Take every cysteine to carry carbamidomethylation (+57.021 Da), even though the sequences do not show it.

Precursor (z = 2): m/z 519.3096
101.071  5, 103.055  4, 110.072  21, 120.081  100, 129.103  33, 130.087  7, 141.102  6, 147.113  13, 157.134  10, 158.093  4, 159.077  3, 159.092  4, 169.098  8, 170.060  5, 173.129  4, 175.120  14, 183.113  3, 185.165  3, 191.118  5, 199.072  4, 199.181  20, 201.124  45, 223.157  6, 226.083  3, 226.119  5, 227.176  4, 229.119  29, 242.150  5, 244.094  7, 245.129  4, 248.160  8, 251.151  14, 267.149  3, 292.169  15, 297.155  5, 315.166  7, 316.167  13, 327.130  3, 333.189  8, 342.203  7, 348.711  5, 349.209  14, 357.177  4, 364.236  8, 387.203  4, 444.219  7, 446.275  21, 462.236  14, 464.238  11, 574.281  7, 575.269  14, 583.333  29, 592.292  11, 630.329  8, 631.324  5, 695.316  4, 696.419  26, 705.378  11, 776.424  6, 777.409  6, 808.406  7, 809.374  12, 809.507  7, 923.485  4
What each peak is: 175.120 -> y1, 333.189 -> y3, 446.275 -> y4, 583.333 -> y5, 292.169 -> y5 2+, 696.419 -> y6, 348.711 -> y6 2+, 809.507 -> y7, 229.119 -> b2, 342.203 -> b3, 158.093 -> y1-NH3, 316.167 -> y3-NH3, 201.124 -> a2, 364.236 -> int. ILH, 110.072 -> Imm-H
Top candidate: DIILHLTGR
Conf.: high, 99%
Mods: none
Molecular formula: C46H80N14O13
Calculated monoisotopic mass: 1036.6029 Da
Mass error: +1.7 ppm
Share of listed intensity explained: 35%
From protein: Aconitate hydratase, mitochondrial (NCU04280, Q1K789)
Observed mass: 1036.605 Da
Order taken from the database: D1-I2, T7-G8

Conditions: The sample was prepared from Neurospora crassa. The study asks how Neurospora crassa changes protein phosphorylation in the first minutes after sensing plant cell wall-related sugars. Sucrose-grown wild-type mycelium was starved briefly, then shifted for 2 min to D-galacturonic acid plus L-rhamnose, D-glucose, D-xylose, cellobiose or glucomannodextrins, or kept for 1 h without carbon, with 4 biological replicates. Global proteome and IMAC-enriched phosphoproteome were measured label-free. For digestion, trypsin was used. Instrument | Q Exactive.